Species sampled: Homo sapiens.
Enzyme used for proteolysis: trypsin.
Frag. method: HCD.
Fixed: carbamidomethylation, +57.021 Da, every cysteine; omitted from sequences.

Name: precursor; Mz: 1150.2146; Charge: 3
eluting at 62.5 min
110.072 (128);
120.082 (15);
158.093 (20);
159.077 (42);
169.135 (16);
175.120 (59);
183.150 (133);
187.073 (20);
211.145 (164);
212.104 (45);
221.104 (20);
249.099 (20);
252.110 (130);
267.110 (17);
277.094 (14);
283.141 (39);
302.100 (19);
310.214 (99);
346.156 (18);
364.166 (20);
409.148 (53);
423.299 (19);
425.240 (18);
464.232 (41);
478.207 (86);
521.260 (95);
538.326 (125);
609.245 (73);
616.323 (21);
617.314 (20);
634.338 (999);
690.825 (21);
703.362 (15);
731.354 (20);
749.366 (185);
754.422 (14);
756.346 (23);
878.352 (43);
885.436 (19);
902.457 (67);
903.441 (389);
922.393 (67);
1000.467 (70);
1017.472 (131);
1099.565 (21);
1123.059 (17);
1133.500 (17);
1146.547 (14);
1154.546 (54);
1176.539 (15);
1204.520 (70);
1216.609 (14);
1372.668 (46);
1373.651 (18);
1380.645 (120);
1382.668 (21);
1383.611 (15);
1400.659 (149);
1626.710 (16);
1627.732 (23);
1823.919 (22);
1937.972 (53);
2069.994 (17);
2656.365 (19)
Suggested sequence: DADSTEFRPNAPVPLVIDMPEHNPGN[Deamidated]LGGTMR, probability 98%
Modifications: deamidation on N26 | Elemental formula: C147H230N42O50S2 | Calculated mass: 3447.6187 Da | Protein: CTP synthase 2 (CTPS2, Q9NRF8) | Residues: 418-449 | Taxon: Homo sapiens | Measured neutral mass: 3447.622 Da
Annotated peaks:
- immonium H, 110.07
- immonium F, 120.08
- y1-NH3, 158.09
- a2, 159.08
- y1, 175.12
- internal PL-CO, 183.15
- b2, 187.07
- internal PL, 211.15
- internal PN, 212.10
- internal EH-H2O, 249.10
- internal HN, 252.11
- internal EH, 267.11
- internal PNA, 283.14
- b3, 302.10
- internal VPL, 310.21
- internal PEH-H2O, 346.16
- internal PEH, 364.17
- internal PLVI, 423.30
- y4, 464.23
- internal PEHN, 478.21
- internal PLVID, 538.33
- y6-H2O, 616.32
- y6-NH3, 617.31
- y6, 634.34
- y13²⁺, 690.83
- y7-H2O, 731.35
- y7, 749.37
- y14²⁺, 756.35
- y9-H2O, 885.44
- y9, 903.44
- b8, 922.39
- y10-NH3, 1000.47
- y21²⁺, 1123.06
- b10, 1133.50
- y11, 1154.55
- a13, 1372.67
- y13, 1380.65
- b13, 1400.66
- y15, 1626.71
- b18, 1937.97